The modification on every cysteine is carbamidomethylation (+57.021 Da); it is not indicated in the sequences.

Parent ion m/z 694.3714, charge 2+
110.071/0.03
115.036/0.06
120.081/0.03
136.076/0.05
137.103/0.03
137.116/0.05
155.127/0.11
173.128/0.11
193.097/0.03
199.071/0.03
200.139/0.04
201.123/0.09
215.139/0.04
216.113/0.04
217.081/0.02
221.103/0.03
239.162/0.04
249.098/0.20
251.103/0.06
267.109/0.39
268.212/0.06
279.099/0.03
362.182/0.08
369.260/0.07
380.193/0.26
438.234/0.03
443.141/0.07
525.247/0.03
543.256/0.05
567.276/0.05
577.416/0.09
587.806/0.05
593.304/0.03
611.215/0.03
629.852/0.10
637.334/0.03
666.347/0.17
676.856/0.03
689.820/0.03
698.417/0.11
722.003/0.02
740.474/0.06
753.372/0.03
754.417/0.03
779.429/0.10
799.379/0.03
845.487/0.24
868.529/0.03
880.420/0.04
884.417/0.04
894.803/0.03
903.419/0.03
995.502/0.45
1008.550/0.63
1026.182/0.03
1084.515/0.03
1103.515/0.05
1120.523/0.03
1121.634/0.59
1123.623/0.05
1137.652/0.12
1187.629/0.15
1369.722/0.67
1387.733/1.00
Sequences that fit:
1. EHLYFETVTIK(+8.01)	very strong
Formula: C59[13C]6H98N12[15N]2O19 | Calculated monoisotopic mass: 1386.7275 Da | Explained intensity: 59% | Observed mass: 1386.728 Da | Order not shown by the fragments: E6-V8
What each peak is: 110.071 = immonium H | 120.081 = immonium F | 136.076 = immonium Y | 137.116 = y1-18 | 155.127 = y1 | 173.128 = int. TV-28 | 201.123 = int. TV | 215.139 = int. TI | 249.098 = b2-18 | 267.109 = b2 | 268.212 = y2 | 362.182 = b3-18 | 369.260 = y3 | 380.193 = b3 | 525.247 = b4-18 | 543.256 = b4 | 629.852 = y10(2+) | 698.417 = y6 | 845.487 = y7 | 1008.550 = y8 | 1120.523 = b9 | 1121.634 = y9 | 1387.733 = prec

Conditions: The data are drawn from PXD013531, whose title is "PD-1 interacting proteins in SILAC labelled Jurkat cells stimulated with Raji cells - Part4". Organism: Homo sapiens. The proteins were cleaved with trypsin. Measurements were performed with Orbitrap Fusion Lumos as the instrument. The peak lists were processed by MaxQuant, which moves fragments of known charge to their 1+ m/z.